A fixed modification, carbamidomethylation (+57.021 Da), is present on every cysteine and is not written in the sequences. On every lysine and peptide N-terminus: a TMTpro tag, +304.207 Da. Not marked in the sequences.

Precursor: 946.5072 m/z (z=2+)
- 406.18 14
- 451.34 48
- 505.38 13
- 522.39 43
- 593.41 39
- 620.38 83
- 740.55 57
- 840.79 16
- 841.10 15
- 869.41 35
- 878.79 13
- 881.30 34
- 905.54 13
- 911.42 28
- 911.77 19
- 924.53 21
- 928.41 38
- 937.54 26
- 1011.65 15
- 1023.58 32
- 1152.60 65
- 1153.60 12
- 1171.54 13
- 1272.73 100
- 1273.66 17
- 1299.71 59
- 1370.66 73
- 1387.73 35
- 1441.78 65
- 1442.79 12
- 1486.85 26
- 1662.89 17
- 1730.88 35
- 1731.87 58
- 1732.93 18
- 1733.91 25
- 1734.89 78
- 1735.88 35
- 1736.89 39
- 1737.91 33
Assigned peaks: 406.18 [b1]; 451.34 [y1]; 505.38 [b2]; 522.39 [y2]; 593.41 [y3]; 620.38 [b3]; 740.55 [y4]; 869.41 [y5]; 924.53 [a6]; 937.54 [precursor-H2O++]; 1011.65 [y7]; 1023.58 [b7]; 1152.60 [b8]; 1171.54 [y8]; 1272.73 [y9]; 1273.66 [y9 iso1]; 1299.71 [b9]; 1370.66 [b10]; 1387.73 [y10]; 1441.78 [b11]; 1442.79 [b11 iso1]; 1486.85 [y11]
ID: TVDTCAAEFAAK
Certainty: very strong, 99%
PTMs: only the fixed ones
Precursor mass error: -0.4 ppm
Bond coverage: 10 of 11
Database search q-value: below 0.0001
Organism: Streptomyces formicae

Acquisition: In terms of species, the sample is from Streptomyces formicae. Biomass from SFM agar (5 days, cellophane) lysed in SDS, chloroform/methanol precipitation, trypsin digestion in SDC, TMT16plex labelling, pooled, high-pH reversed-phase fractionation, LC-MS/MS on Orbitrap Eclipse. The sample: material: whole-cell biomass; medium: SFM agar; time: 5 days growth. Protein cleavage by trypsin. Fragment spectra were generated by CID and measured on Orbitrap Eclipse. The fragment scans are low resolution (about ±0.5 m/z).